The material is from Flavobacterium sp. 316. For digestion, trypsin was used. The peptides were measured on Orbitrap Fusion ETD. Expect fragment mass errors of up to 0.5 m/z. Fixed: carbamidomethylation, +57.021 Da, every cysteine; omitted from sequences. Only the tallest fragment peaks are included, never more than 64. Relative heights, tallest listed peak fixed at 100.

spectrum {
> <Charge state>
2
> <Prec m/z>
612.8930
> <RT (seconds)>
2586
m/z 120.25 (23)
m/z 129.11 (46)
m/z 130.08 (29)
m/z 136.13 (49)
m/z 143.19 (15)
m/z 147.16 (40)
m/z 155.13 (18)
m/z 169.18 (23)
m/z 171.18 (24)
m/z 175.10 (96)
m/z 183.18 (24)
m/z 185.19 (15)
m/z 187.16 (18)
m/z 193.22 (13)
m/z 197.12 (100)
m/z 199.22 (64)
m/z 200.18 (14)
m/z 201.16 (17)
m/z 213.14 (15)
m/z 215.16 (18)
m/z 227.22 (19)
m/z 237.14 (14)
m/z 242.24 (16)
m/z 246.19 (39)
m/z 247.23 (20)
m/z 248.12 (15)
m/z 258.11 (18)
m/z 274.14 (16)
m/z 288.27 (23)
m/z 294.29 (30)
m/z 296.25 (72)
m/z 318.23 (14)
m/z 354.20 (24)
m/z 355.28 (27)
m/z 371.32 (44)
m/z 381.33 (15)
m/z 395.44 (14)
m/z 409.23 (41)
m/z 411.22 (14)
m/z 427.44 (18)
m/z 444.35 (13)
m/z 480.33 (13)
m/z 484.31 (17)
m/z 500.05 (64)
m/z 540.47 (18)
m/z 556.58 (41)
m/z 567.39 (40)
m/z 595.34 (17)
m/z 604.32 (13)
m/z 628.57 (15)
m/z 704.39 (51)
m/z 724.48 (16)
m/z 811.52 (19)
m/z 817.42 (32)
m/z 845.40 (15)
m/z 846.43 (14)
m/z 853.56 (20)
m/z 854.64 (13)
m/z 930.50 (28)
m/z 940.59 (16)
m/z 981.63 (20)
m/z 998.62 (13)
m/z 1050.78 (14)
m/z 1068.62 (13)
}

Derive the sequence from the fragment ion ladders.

Precursor m/z 612.8930 at 2+ works out to 1223.771 Da neutral mass.

From the C-terminus, the y series, with water plus one proton (19.018) as its origin:
y1 175.10: +156.08 = R
y3 444.35: +269.25 = perhaps L/I + R (order unknown)
y5 628.57: +184.22 = perhaps A + L/I, or P + S (order unknown)
y ion 998.62: +370.05 = a stretch of undetermined residues
MH+ minus the last y ion: 226.16 = perhaps E + P, or L/I + L/I (order unknown)

b series | from N-terminus | start H+ (1.007):
b2 227.22: +226.21 = perhaps E + P, or L/I + L/I (order unknown)
b3 355.28: +128.06 = K/Q
b4 484.31: +129.03 = E
b ion 1050.78: +566.47 = a stretch of undetermined residues
Step from the final b ion to the whole peptide (MH+ - H2O): 155.99 = R

The complement of y 628.57 lies 112.91 from b 484.31: L/I

Together the steps give (226.21 Da)(K/Q)EL(184.22 Da)(269.25 Da)R, with each open stretch written as its mass. Mass does not tell L from I, so L stands for either.

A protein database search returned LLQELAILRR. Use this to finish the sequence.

226.21 Da is LL, whose residues add up to 226.168.
184.22 Da is AI, whose residues add up to 184.121.
269.25 Da is LR, whose residues add up to 269.185.
Whole peptide: calculated 1223.771 Da, measured 1223.771.

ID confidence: very high
Assignments: 175.10: y1 | 199.22: a2 | 227.22: b2 | 355.28: b3 | 371.32: y6 2+ | 444.35: y3 | 484.31: b4 | 500.05: y8 2+ | 556.58: y9 2+ | 628.57: y5 | 724.48: y6-NH3 | 853.56: y7-NH3 | 854.64: y7-NH3 M+1 | 981.63: y8-NH3 | 998.62: y8 | 1050.78: b9